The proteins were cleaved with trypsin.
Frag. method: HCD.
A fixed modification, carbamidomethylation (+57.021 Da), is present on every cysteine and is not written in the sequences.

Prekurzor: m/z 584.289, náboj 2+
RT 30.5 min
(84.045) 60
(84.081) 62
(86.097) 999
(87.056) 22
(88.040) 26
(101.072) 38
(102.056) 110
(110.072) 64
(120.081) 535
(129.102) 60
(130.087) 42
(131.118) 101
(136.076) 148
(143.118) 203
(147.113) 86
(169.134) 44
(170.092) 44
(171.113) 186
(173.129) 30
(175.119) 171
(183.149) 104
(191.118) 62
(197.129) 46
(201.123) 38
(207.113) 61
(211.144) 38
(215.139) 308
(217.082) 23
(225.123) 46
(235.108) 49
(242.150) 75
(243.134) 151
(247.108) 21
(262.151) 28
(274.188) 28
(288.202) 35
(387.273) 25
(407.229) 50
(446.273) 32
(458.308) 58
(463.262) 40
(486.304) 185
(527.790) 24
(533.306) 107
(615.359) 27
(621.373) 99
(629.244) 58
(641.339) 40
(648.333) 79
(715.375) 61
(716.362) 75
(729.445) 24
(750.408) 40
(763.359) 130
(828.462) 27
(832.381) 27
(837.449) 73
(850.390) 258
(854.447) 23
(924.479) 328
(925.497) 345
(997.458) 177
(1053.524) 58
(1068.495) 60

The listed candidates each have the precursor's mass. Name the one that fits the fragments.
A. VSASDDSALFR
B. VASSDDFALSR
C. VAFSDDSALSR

Answer C: VAFSDDSALSR. How many b and y ions does each candidate match? 2 for A, 6 for B and 10 for C.

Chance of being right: 99%
Annotated peaks:
imm(L/I) 86.097
imm(D) 88.040
imm(F) 120.081
a2 143.118
b2 171.113
int. LS-CO 173.129
y1 175.119
int. LS 201.123
int. FS-CO 207.113
int. FS 235.108
y2 262.151
y4 446.273
y5 533.306
y6 648.333
y7 763.359
y8-H2O 832.381
y8 850.390
y9 997.458
y10 1068.495
Probably co-isolated: LESSEYAIVR, 2+, precursor 583.81. Ions: b2 243.134, y2 274.188, y3 387.273, y4 458.308, y5 621.373, y7 837.449, y8 924.479, y9 1053.524